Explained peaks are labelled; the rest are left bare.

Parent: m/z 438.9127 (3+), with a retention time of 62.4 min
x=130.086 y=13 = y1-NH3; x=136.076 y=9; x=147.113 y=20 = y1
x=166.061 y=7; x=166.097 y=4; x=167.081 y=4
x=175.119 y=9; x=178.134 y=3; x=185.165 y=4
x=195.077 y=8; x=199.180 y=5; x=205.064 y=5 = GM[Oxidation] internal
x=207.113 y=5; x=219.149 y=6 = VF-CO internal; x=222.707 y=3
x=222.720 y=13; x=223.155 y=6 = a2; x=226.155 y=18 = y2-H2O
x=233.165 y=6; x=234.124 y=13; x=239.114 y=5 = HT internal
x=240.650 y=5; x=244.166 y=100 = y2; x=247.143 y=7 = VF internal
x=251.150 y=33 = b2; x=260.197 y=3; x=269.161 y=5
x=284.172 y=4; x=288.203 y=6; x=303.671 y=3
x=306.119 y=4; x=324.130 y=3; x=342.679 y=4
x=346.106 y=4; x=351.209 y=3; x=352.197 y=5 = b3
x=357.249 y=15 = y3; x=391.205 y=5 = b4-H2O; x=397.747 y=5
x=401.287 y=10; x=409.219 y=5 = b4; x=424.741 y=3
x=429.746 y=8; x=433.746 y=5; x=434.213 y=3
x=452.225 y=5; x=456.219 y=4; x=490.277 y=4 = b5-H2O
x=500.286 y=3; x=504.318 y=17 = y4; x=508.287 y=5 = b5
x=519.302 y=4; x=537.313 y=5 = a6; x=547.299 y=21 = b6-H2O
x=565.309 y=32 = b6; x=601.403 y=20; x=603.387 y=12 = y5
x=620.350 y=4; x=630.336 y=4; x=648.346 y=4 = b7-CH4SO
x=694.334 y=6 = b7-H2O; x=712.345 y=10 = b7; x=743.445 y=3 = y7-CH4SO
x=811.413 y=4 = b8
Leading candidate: LHTGVGM[Oxidation]VFLPK
Reliability: almost certain, 99%
Also possible: none
Modified residues: oxidation on M7 | Formula: C61H99N15O15S | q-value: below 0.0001 | Neutral mass: 1313.716 Da | Residues whose order the peaks leave open: L1-H2

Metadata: Sample: Cajanus cajan. Experimental condition: material: leaf. Protein digestion was performed with trypsin. Instrument used: Q Exactive HF.